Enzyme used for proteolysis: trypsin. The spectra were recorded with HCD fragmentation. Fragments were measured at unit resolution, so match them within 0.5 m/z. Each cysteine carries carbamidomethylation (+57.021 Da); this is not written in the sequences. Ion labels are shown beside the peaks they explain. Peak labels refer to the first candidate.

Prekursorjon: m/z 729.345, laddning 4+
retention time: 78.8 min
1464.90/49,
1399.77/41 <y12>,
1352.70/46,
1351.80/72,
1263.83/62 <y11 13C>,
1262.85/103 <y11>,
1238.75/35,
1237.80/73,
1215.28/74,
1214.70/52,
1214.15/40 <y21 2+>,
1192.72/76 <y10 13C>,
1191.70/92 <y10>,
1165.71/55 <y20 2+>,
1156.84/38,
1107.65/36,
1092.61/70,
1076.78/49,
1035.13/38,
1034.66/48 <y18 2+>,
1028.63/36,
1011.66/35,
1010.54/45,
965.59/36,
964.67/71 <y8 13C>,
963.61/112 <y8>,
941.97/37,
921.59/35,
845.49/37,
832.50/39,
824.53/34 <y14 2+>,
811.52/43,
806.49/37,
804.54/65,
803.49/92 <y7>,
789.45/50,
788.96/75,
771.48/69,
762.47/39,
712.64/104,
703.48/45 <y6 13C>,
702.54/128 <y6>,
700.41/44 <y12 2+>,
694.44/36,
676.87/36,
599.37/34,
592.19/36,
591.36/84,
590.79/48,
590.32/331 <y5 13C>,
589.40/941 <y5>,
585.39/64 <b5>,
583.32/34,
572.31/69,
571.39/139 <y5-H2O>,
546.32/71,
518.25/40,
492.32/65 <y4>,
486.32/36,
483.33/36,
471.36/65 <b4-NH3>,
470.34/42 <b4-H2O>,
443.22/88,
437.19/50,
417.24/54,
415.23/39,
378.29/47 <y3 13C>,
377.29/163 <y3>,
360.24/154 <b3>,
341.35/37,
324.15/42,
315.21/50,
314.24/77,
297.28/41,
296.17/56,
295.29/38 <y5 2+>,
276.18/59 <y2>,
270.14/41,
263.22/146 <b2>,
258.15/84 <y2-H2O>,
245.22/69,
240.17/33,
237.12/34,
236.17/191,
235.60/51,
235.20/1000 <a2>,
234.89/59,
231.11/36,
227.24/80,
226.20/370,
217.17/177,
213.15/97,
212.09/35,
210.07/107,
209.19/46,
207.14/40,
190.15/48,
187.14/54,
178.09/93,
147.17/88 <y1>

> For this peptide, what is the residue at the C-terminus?
Lysine, symbol K.

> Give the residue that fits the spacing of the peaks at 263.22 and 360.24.
A gap of 97.02 fits proline (P), residue mass 97.05.

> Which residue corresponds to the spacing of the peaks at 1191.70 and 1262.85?
The spacing comes out at 71.15. That corresponds to alanine (A), residue mass 71.04.

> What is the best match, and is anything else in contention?
  YVPKPFDGESFTFHADICTLPDTEK, secure, 99%

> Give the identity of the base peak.
That's a2 at m/z 235.20, in other words the first 2 residues (YV), charge 1+, minus CO.

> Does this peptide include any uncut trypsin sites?
None.

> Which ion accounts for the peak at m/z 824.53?
What appears at m/z 824.53 is y14 2+, namely the last 14 residues (TFHADICTLPDTEK), charge 2+.